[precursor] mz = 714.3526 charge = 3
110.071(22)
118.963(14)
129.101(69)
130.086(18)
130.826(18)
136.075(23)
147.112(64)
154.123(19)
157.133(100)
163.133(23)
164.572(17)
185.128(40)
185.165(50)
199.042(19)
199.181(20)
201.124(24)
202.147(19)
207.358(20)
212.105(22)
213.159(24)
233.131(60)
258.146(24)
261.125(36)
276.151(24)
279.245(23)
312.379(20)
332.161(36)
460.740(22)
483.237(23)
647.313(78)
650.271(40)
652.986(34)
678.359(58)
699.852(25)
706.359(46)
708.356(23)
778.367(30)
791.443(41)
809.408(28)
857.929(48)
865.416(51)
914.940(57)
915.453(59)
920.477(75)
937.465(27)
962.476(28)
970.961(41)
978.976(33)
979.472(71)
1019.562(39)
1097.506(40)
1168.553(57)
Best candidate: AIQDHLLEVEQSKDQMEK
Match confidence: probable, 90%
Monoisotopic mass: 2140.0470 Da
Error: -5.2 ppm
Bond coverage: 11 of 17
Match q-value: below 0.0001
Species: Homo sapiens
Precursor neutral mass: 2140.036 Da
Marked peaks:
ion	m/z
y1	147.112
y2	276.151
y5	650.271
y6	778.367
y7	865.416
y15 2+	914.940
y16 2+	978.976
b2	185.128
b6	678.359
b7	791.443
b8	920.477
b8 2+	460.740
b9	1019.562
y1-H2O	129.101
y1-NH3	130.086
y2-H2O	258.146
a2	157.133
p-H2O 3+	708.356
imm H	110.071
y16 2+ 13C	979.472

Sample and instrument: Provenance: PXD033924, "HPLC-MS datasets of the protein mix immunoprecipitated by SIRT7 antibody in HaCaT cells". The sample was sourced from Homo sapiens. Sample details: strain: HaCaT; material: keratinocyte cell lysate; medium: DMEM with 10% fetal bovine serum. The digestion used trypsin. Instrument = Orbitrap Fusion; fragmentation = HCD.